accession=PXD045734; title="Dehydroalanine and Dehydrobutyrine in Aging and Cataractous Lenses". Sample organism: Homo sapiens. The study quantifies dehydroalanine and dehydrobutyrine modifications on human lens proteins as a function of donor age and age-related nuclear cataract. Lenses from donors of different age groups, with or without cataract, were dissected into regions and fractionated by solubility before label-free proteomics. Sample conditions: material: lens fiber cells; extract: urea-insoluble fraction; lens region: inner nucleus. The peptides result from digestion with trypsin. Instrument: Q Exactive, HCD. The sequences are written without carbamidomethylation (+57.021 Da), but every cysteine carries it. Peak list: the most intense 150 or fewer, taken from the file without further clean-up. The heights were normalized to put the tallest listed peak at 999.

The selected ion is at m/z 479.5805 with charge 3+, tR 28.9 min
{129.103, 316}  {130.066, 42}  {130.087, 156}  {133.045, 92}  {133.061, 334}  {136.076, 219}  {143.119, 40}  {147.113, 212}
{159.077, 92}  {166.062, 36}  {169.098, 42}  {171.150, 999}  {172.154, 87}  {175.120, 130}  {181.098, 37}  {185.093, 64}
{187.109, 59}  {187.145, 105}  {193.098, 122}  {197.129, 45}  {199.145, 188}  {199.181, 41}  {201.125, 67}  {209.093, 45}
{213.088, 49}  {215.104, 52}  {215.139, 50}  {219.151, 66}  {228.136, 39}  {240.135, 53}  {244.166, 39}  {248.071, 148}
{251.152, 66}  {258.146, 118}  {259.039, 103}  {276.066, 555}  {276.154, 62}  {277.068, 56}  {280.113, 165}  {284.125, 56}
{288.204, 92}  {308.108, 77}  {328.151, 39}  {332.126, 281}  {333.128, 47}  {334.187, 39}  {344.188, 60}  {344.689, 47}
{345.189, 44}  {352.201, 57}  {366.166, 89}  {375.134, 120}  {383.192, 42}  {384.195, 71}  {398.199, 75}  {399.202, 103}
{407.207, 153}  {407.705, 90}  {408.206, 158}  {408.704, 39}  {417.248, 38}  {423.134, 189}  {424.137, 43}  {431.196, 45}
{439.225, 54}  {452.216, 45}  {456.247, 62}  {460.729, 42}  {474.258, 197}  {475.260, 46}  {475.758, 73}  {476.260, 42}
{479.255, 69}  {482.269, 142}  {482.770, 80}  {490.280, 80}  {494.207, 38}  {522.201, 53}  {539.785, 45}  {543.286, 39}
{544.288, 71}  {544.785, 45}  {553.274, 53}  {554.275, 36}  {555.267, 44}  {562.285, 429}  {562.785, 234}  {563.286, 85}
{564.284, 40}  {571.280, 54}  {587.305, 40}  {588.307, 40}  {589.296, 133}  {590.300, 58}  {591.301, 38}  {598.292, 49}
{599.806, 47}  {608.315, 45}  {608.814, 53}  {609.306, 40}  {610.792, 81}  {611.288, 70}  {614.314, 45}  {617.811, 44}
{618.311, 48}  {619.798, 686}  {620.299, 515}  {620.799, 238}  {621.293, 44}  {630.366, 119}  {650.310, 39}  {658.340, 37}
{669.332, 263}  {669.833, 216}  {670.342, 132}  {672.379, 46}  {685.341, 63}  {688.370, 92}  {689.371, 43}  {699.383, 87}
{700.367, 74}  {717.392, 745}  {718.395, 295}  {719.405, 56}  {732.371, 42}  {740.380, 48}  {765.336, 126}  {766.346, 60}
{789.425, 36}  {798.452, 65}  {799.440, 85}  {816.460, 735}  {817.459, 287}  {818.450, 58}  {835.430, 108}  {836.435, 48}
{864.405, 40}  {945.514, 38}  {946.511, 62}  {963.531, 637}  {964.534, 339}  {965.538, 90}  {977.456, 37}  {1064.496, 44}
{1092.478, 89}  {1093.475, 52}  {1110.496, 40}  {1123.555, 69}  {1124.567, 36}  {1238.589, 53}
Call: VVDCFVSRPTEK
Match probability: 99%
Could also be: -
Formula: C62H101N17O20S | Theoretical neutral mass: 1435.7129 Da | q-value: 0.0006 | Precursor neutral mass: 1435.720 Da | Order not shown by the fragments: P9-T10
Assigned peaks:
  171.150 a2
  717.392 y6
  816.460 y7
  619.798 y10²⁺
  963.531 y8
  276.066 int DC
  620.299 y10²⁺+i
  562.285 y9²⁺
  964.534 y8+i
  129.103 y1-H2O
  718.395 y6+i
  817.459 y7+i
  669.332 y11²⁺
  620.799 y10²⁺+2i
  562.785 y9²⁺+i
  669.833 y11²⁺+i
  147.113 y1
  474.258 y4
  423.134 int DCF
  199.145 b2
  280.113 int CF-CO
  130.087 y1-NH3
  248.071 int DC-CO
  482.269 y8²⁺
  375.134 int VDC
  630.366 y5
  258.146 y2-H2O
  133.045 Imm-C(cam)
  965.538 y8+2i
  699.383 y6-H2O
  172.154 a2+i
  563.286 y9²⁺+2i
  799.440 y7-NH3
  610.792 y10-H2O²⁺
  490.280 int FVSR
  482.770 y8²⁺+i
  308.108 int CF
  700.367 y6-NH3
  611.288 y10-H2O²⁺+i
  1123.555 y9
  798.452 y7-H2O
  276.154 y2
  456.247 y4-H2O
  946.511 y8-NH3
  187.109 int VS
  277.068 int DC+i
  719.405 y6+2i
  522.201 int VDCF
  1238.589 y10
  553.274 y9-H2O²⁺
  215.104 int VD
  475.260 y4+i
  424.137 int DCF+i
  169.098 int VS-H2O
  328.151 int PTE
  945.514 y8-H2O
  494.207 int CFVS
  1124.567 y9+i